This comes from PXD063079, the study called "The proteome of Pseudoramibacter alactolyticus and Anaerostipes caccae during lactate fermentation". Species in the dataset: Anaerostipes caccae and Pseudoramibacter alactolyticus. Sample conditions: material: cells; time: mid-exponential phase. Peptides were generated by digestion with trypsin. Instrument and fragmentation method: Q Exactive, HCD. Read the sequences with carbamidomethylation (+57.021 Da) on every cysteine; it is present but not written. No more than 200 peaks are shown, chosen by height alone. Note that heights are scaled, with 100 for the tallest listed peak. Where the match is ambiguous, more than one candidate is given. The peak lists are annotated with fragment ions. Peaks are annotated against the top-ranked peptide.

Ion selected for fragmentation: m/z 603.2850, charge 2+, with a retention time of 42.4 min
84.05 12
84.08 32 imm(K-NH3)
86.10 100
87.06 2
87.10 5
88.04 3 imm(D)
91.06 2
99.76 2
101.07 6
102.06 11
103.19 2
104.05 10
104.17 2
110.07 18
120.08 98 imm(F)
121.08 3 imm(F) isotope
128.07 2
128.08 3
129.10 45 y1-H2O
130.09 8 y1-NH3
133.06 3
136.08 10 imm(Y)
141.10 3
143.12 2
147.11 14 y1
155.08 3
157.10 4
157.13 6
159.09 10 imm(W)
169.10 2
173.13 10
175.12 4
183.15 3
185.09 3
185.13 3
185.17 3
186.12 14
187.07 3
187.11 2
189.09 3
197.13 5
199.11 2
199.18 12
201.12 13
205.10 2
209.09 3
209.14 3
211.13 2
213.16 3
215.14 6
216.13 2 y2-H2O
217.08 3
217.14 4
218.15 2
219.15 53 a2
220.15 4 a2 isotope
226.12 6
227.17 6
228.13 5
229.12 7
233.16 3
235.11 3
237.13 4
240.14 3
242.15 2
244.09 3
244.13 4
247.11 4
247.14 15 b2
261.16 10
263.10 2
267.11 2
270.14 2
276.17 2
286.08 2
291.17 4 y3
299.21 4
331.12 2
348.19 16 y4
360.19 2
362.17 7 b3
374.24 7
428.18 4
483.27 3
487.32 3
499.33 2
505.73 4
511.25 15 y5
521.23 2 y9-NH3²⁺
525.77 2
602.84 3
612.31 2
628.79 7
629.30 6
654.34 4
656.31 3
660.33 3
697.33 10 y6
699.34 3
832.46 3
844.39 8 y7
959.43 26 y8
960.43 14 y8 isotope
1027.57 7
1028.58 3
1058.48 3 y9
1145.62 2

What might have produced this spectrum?
FVDFWYGGSK
ID confidence: 0.99
Could also be: none